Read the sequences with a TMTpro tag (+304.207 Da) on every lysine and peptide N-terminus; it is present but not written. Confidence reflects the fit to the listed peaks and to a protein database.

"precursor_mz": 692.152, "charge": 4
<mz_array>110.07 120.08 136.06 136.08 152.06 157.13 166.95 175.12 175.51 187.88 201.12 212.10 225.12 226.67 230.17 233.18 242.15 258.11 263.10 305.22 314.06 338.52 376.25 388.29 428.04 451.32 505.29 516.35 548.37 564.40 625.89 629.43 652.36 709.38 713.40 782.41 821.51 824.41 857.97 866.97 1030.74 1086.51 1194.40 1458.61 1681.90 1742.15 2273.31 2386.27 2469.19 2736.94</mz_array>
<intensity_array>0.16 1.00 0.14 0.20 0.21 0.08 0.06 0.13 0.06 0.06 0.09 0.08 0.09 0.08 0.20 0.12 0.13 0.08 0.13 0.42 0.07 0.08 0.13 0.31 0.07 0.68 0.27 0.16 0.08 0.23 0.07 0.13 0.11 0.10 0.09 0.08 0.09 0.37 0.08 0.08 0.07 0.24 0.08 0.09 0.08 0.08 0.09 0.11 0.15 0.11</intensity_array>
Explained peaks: {"120.08": "imm(F)", "201.12": "int. TV", "242.15": "int. LQ", "258.11": "int. QE", "263.10": "int. DF", "305.22": "intact tag", "376.25": "b1", "451.32": "y1", "505.29": "b2", "564.40": "y2", "652.36": "b3", "709.38": "b4", "821.51": "y4", "824.41": "b5", "857.97": "b10-H2O(2+)", "866.97": "b10(2+)", "1086.51": "b7"}
Proposed peptide: AEFGDFDIKTVLQEIK
Assignment confidence: 0.99
Elemental formula: C109[13C]21H208N22[15N]6O36
Calculated mass: 2764.5833 Da
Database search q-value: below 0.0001
Taxon: Homo sapiens
Measured neutral mass: 2764.579 Da

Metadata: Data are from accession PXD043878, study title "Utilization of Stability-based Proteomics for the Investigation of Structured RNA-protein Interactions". The biological source of the sample is Homo sapiens. Experimental condition: strain: LNCaP; material: nuclear lysate. Proteins were subjected to digestion with trypsin. Instrument: Orbitrap Exploris 480 (fragmentation by HCD).